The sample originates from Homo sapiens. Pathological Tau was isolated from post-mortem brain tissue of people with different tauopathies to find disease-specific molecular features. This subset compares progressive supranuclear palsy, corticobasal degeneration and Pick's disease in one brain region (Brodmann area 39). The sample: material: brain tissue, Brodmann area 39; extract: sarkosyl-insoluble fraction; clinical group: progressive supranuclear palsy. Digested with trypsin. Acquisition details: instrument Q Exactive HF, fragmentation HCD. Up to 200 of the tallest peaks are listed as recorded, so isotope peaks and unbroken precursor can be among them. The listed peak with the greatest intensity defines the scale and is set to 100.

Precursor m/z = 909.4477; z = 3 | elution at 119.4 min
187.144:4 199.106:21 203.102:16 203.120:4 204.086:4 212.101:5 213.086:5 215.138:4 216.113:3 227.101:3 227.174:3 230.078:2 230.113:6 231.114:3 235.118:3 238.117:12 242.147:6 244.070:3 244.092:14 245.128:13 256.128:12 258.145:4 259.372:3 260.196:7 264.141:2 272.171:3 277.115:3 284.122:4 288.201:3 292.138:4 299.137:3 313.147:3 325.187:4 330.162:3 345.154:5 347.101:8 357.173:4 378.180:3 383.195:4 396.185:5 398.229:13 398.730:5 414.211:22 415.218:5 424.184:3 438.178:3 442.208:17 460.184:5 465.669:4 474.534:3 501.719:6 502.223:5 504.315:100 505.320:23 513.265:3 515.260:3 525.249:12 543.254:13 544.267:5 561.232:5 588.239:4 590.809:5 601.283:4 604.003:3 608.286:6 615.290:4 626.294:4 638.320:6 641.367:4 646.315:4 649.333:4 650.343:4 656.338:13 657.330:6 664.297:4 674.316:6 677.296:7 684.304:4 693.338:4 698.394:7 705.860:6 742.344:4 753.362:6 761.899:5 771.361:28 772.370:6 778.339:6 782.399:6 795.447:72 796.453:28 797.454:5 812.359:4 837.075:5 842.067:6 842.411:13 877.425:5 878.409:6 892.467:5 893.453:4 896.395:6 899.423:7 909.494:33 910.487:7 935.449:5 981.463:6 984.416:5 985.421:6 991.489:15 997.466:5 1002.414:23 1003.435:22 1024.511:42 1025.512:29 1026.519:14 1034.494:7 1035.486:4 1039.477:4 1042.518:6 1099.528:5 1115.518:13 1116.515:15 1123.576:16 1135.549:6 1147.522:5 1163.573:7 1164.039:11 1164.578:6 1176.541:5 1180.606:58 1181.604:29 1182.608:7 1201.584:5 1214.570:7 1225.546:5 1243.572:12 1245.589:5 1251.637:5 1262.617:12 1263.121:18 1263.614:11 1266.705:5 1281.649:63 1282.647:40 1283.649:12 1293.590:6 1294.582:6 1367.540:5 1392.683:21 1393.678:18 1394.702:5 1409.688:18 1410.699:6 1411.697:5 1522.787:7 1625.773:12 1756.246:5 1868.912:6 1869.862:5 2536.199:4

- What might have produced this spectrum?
  TTPTGWTLDQCIQTGVDNPGHPFIK (high, 99%)

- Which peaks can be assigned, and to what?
  260.196: y(2) +IK | 504.315: y(4) +PF | 641.367: y(5) +H | 698.394: y(6) +G | 795.447: y(7) +P | 398.229: y(7)++ | 1024.511: y(9) +DN | 1123.576: y(10) +V | 1180.606: y(11) +G | 590.809: y(11)++ | 1281.649: y(12) +T | 1409.688: y(13) +Q | 1522.787: y(14) +I | 761.899: y(14)++ | 1625.773: y(15) +C | 877.425: y(16)++ +Q | 1868.912: y(17) +D | 991.489: y(18)++ +L | 1163.573: y(21)++ +GWT | 1262.617: y(23)++ +PT | 203.102: b(2) +TT | 892.467: y(8)-NH3 | 1392.683: y(13)-NH3 | 383.195: b(4)-H2O | 626.294: b(6)-H2O | 1225.546: b(23)-NH3++ | 187.144: int TL-CO | 199.106: int TP | 212.101: int NP | 215.138: int TL | 230.078: int DN | 230.113: int QT | 235.118: int HP | 238.117: int PTG-H2O | 242.147: int IQ | 244.092: int DQ | 245.128: int PF | 256.128: int PTG | 258.145: int TGV | 292.138: int PGH | 330.162: int TLD | 345.154: int TGW | 347.101: int DQC | 357.173: int LDQ | 442.208: int PTGW | 460.184: int LDQC | 543.254: int PTGWT | 656.338: int PTGWTL | 398.730: y(7)++ isotope | 505.320: y(4) isotope | 796.453: y(7) isotope | 797.454: y(7) 2nd isotope | 1025.512: y(9) isotope | 1026.519: y(9) 2nd isotope | 1181.604: y(11) isotope | 1182.608: y(11) 2nd isotope | 1263.121: y(23)++ isotope | 1263.614: y(23)++ 2nd isotope | 1282.647: y(12) isotope | 1283.649: y(12) 2nd isotope | 1393.678: y(13)-NH3 isotope | 1410.699: y(13) isotope | 1411.697: y(13) 2nd isotope

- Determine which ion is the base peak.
  The peak at m/z 504.315 is y(4): the last 4 residues (PFIK), charge 1+.